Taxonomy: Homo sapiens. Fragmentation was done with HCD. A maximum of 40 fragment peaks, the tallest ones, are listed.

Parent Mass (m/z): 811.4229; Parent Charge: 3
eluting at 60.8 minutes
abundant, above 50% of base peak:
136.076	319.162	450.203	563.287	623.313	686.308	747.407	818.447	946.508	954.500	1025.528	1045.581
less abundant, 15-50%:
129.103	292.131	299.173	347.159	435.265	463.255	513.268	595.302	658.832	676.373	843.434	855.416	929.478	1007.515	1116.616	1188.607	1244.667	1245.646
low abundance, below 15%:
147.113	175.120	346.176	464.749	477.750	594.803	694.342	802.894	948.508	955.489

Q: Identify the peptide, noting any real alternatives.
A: KSINPDEAVAYGAAVQAAILMGDK [very high, 99%]

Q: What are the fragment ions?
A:
y1-18	129.103
imm. Y	136.076
y1	147.113
int. AYG	292.131
int. AVQ	299.173
y3	319.162
y4	450.203
y9-18^2	464.749
b9^2	477.750
b10^2	513.268
y5	563.287
b11^2	594.803
b12^2	623.313
b13^2	658.832
y6	676.373
b14^2	694.342
y7	747.407
y8	818.447
b17^2	843.434
b8	855.416
y9-17	929.478
y9	946.508
b9	954.500
b10-18	1007.515
b10	1025.528
y10	1045.581
y11	1116.616
b11	1188.607
y13	1244.667

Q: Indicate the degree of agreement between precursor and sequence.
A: From the calculated m/z, 811.4212, an error of +2.1 ppm follows.

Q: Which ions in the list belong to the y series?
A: y1, y3, y4, y5, y6, y7, y8, y9, y10, y11 and y13.

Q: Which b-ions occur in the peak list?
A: b8, b9, b10, b11, b12, b13, b14 and b17.

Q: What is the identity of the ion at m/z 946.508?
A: For m/z 946.508, the assignment is y9: the last 9 residues (QAAILMGDK), charge 1+.